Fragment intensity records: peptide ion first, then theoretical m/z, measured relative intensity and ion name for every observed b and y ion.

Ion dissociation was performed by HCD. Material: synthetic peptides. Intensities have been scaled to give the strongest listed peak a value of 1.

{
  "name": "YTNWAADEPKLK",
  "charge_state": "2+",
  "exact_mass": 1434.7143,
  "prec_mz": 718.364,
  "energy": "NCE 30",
  "peak_list": {"871.49": [1.00, "y8"],"800.45": [0.74, "y7"],"485.34": [0.43, "y4"],"1057.57": [0.38, "y9"],"379.16": [0.30, "b3"],"1171.61": [0.30, "y10"],"614.39": [0.26, "y5"],"729.41": [0.24, "y6"],"265.12": [0.21, "b2"],"586.31": [0.18, "y10²⁺"],"636.83": [0.12, "y11²⁺"],"260.20": [0.09, "y2"],"147.11": [0.08, "y1"],"565.24": [0.07, "b4"],"529.29": [0.06, "y9²⁺"],"636.28": [0.06, "b5"],"1272.66": [0.05, "y11"],"822.34": [0.04, "b7"],"1289.62": [0.04, "b11"],"951.38": [0.03, "b8"],"388.29": [0.01, "y3"],"707.31": [0.01, "b6"]}
}

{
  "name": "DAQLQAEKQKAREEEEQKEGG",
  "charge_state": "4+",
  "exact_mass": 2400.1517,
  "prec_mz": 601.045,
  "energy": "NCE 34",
  "peak_list": {"696.35": [1.00, "y18³⁺"],"187.07": [0.54, "b2"],"315.13": [0.40, "b3"],"658.66": [0.40, "y17³⁺"],"739.04": [0.35, "y19³⁺"],"615.97": [0.31, "y16³⁺"],"923.45": [0.24, "y16²⁺"],"695.33": [0.19, "y12²⁺"],"759.36": [0.18, "y13²⁺"],"390.20": [0.18, "y4"],"549.28": [0.17, "y14³⁺"],"647.30": [0.17, "y6"],"762.72": [0.16, "y20³⁺"],"823.41": [0.11, "y14²⁺"],"133.06": [0.11, "y2"],"592.29": [0.11, "y15³⁺"],"518.26": [0.11, "y5"],"631.29": [0.10, "y11²⁺"],"987.48": [0.08, "y17²⁺"],"671.33": [0.07, "b17³⁺"],"887.93": [0.07, "y15²⁺"],"428.21": [0.07, "b4"],"262.10": [0.06, "y3"],"628.64": [0.05, "b16³⁺"]}
}

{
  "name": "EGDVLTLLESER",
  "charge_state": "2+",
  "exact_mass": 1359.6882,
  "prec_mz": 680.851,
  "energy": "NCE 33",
  "peak_list": {"847.45": [1.00, "y7"],"960.54": [0.67, "y8"],"633.32": [0.48, "y5"],"746.40": [0.41, "y6"],"302.10": [0.37, "b3"],"520.24": [0.26, "y4"],"391.19": [0.17, "y3"],"401.17": [0.13, "b4"],"175.12": [0.13, "y1"],"1059.60": [0.08, "y9"],"514.25": [0.05, "b5"],"615.30": [0.04, "b6"],"1174.63": [0.03, "y10"],"187.07": [0.03, "b2"],"304.16": [0.03, "y2"],"728.38": [0.02, "b7"],"1231.65": [0.01, "y11"]}
}

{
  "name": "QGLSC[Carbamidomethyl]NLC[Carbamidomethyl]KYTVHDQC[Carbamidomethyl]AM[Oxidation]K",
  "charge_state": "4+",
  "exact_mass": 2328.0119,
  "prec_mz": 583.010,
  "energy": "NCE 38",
  "peak_list": {"147.11": [1.00, "y1"],"905.36": [0.87, "y7"],"453.18": [0.80, "y7²⁺"],"768.30": [0.73, "y6"],"294.15": [0.47, "y2"],"698.82": [0.39, "y11²⁺"],"653.27": [0.38, "y5"],"553.24": [0.36, "y9²⁺"],"186.09": [0.34, "b2"],"778.84": [0.30, "y12²⁺"],"521.25": [0.27, "b13³⁺"],"365.19": [0.27, "y3"],"595.27": [0.27, "y14³⁺"],"634.77": [0.26, "y10²⁺"],"1004.43": [0.22, "y8"],"1268.54": [0.20, "y10"],"525.22": [0.17, "y4"],"502.72": [0.13, "y8²⁺"],"602.28": [0.12, "b15³⁺"],"299.17": [0.10, "b3"],"1105.48": [0.10, "y9"],"677.62": [0.09, "y16³⁺"],"648.61": [0.07, "y15³⁺"]}
}

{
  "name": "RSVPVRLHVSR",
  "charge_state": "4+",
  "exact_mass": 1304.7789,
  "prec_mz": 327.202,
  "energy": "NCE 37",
  "peak_list": {"175.12": [1.00, "y1"],"244.14": [0.51, "b2"],"262.15": [0.51, "y2"],"348.22": [0.32, "b6²⁺"],"343.21": [0.31, "b3"],"361.22": [0.25, "y3"],"482.30": [0.24, "y8²⁺"],"611.36": [0.22, "y5"],"433.77": [0.17, "y7²⁺"],"498.28": [0.14, "y4"],"539.33": [0.13, "b5"],"384.24": [0.06, "y6²⁺"],"473.29": [0.06, "b8²⁺"],"249.64": [0.05, "y4²⁺"]}
}

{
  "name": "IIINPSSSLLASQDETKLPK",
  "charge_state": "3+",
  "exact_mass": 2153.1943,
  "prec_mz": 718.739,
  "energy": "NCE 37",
  "peak_list": {"227.18": [1.00, "b2"],"244.17": [0.80, "y2"],"1116.59": [0.30, "y10"],"1045.55": [0.20, "y9"],"1229.67": [0.19, "y11"],"357.25": [0.17, "y3"],"850.96": [0.16, "y16²⁺"],"147.11": [0.15, "y1"],"830.46": [0.09, "y7"],"586.39": [0.07, "y5"],"958.52": [0.07, "y8"],"715.43": [0.07, "y6"],"340.26": [0.06, "b3"],"485.34": [0.06, "y4"],"523.28": [0.06, "y9²⁺"],"812.45": [0.05, "b8"],"1342.76": [0.05, "y12"],"1429.79": [0.05, "y13"],"615.34": [0.05, "y11²⁺"],"1516.82": [0.04, "y14"],"558.80": [0.03, "y10²⁺"],"758.91": [0.03, "y14²⁺"],"1603.85": [0.03, "y15"],"907.98": [0.02, "y17²⁺"],"1700.91": [0.01, "y16"]}
}